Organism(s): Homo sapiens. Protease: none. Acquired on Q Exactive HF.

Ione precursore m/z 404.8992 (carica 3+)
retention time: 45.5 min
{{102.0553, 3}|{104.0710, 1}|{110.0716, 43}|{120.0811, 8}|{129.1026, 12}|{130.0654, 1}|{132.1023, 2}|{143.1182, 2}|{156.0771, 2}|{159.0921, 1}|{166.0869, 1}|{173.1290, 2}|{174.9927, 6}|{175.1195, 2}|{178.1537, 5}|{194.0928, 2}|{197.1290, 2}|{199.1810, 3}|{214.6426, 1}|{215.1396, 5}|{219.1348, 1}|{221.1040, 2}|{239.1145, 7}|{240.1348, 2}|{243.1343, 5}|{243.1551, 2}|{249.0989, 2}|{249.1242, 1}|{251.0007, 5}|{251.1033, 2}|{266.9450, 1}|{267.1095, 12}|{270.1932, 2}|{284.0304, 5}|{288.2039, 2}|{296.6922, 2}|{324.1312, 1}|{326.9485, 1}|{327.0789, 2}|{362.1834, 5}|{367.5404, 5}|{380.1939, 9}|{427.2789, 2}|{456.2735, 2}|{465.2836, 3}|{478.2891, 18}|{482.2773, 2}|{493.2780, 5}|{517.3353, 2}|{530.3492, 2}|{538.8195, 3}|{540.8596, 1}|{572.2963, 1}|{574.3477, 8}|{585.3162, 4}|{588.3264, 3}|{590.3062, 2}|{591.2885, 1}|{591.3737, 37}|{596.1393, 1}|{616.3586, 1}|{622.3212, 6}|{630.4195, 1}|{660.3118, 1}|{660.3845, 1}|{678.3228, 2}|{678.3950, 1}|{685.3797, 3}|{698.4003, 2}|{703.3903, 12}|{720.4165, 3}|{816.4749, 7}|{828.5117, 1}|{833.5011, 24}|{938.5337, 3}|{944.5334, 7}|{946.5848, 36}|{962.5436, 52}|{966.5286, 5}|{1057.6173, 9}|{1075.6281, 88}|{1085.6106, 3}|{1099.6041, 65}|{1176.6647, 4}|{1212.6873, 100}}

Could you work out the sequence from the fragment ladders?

Neutral precursor mass: 1211.676 Da, from m/z 404.8992 at charge 3+.

Reading from the C-terminal end, the y series starts at water plus a proton (19.018):
y1 132.1023: +113.0845 = L/I
y2 288.2039: +156.1016 = R
y4 591.3737: +303.1698 = possibly F + R (order not shown)
y5 720.4165: +129.0428 = E
y6 833.5011: +113.0846 = L/I
y7 946.5848: +113.0837 = L/I
y8 1075.6281: +129.0433 = E
Delta mass, final y ion to intact peptide (MH+): 137.05 = H

b ions read from the N-terminal end; the starting point is a proton (1.007):
b2 267.1095: +266.1022 = possibly E + H (order not shown)
b3 380.1939: +113.0844 = L/I
b4 493.2780: +113.0841 = L/I
b5 622.3212: +129.0432 = E

Result: HELLE(303.1698 Da)RL, incomplete where a mass is shown. Leu and Ile weigh the same, so both are written L.

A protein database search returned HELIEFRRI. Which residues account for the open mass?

303.1698: FR, 303.170 by calculation
Whole peptide: calculated 1211.677 Da, measured 1211.676.

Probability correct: 0.99
Assignments: immonium E (102.0553), immonium H (110.0716), immonium F (120.0811), y1 (132.1023), int. EL-CO (215.1396), a2 (239.1145), int. EL (243.1343), b2-H2O (249.0989), b2 (267.1095), y2 (288.2039), b3-H2O (362.1834), b3 (380.1939), y3-NH3 (427.2789), y7-NH3(2+) (465.2836), b4 (493.2780), y4-NH3 (574.3477), y4 (591.3737), b5 (622.3212), y5-NH3 (703.3903), y5 (720.4165), y6-NH3 (816.4749), y6 (833.5011), y7 (946.5848), y8-H2O (1057.6173), y8 (1075.6281), p (1212.6873)
Probable co-eluting peptide: RLWELIKEK, charge 3, m/z 405.58; its peaks: b2 (270.1932), b3 (456.2735), y4 (517.3353), b4 (585.3162), y5 (630.4195), b5 (698.4003)